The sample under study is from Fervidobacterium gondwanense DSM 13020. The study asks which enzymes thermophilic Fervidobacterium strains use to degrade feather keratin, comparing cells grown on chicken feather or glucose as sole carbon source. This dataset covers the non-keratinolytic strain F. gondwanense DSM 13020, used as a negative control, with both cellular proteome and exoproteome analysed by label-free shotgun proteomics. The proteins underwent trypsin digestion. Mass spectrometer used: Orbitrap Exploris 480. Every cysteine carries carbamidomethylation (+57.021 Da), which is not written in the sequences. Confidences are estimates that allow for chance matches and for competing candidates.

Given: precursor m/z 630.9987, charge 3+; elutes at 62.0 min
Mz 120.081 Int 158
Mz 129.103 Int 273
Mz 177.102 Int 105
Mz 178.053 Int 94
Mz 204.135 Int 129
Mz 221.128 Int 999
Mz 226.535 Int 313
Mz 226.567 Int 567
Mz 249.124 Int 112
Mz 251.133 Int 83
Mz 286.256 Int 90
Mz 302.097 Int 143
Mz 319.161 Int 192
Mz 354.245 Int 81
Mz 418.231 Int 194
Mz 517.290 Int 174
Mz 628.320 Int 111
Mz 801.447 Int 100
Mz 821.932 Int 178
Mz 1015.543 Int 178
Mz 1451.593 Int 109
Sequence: TFDGEVKVVDGNIVVN(deam)GK
Conf.: highly likely, 90%
Lower-ranked matches: none found
Modified residues: deamidation on N16
Monoisotopic mass: 1889.9735 Da
Bond coverage: 6 of 17
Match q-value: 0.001
Protein: Glyceraldehyde-3-phosphate dehydrogenase (SAMN02745226_01588, A0A1M7T5U4)
Measured neutral mass: 1889.974 Da
Assignments: 221.128 -> a2 | 129.103 -> y1-H2O | 418.231 -> y4 | 319.161 -> y3 | 821.932 -> y16++ | 1015.543 -> y10 | 120.081 -> immonium F | 302.097 -> internal-DGE | 204.135 -> y2 | 249.124 -> b2 | 801.447 -> y8